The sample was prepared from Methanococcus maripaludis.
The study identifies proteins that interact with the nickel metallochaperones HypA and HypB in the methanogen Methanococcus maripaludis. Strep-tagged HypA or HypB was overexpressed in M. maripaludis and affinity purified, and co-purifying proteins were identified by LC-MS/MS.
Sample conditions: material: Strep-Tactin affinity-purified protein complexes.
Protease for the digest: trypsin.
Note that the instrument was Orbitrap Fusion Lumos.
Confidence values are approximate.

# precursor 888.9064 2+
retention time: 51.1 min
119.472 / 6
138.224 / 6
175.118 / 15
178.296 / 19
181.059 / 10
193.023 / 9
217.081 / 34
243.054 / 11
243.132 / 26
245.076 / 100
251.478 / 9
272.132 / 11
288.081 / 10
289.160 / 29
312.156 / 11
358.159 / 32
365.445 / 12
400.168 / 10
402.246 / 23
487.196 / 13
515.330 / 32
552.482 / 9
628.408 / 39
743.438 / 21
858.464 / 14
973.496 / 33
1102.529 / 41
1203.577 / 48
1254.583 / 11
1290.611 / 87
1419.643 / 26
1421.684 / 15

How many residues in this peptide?
Peptide length = 15 residues.

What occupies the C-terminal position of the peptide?
R = arginine.

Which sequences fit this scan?
DELESTEDDDILINR
Estimated probability: 99%

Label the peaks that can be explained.
175.118 -> y1 | 217.081 -> a2 | 243.132 -> int EL | 245.076 -> b2 | 272.132 -> y2-NH3 | 289.160 -> y2 | 358.159 -> b3 | 402.246 -> y3 | 487.196 -> b4 | 515.330 -> y4 | 628.408 -> y5 | 743.438 -> y6 | 858.464 -> y7 | 973.496 -> y8 | 1102.529 -> y9 | 1203.577 -> y10 | 1290.611 -> y11 | 1419.643 -> y12